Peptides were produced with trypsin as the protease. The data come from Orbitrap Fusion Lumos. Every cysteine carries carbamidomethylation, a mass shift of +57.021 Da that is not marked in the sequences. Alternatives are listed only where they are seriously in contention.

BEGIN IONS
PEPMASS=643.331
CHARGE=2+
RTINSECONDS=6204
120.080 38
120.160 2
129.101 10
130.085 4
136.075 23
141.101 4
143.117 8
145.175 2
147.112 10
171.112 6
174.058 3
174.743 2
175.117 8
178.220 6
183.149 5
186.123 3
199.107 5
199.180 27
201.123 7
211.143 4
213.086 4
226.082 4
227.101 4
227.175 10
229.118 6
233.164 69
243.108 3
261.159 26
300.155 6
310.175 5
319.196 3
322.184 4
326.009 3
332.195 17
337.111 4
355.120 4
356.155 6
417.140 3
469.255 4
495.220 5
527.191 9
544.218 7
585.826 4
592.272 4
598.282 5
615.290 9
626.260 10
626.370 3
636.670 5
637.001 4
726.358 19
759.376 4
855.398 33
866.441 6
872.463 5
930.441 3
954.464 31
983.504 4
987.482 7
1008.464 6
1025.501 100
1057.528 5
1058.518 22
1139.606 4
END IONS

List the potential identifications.
1. FIAVEQEFFR (0.99)

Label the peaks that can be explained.
immonium F 120.080; AV-CO internal 143.117; AV internal 171.112; y1 175.117; VE-CO internal 201.123; VE internal 229.118; a2 233.164; b2 261.159; AVE internal 300.155; y2 322.184; b3 332.195; y3 469.255; y5 726.358; y6 855.398; y7 954.464; y8-NH3 1008.464; y8 1025.501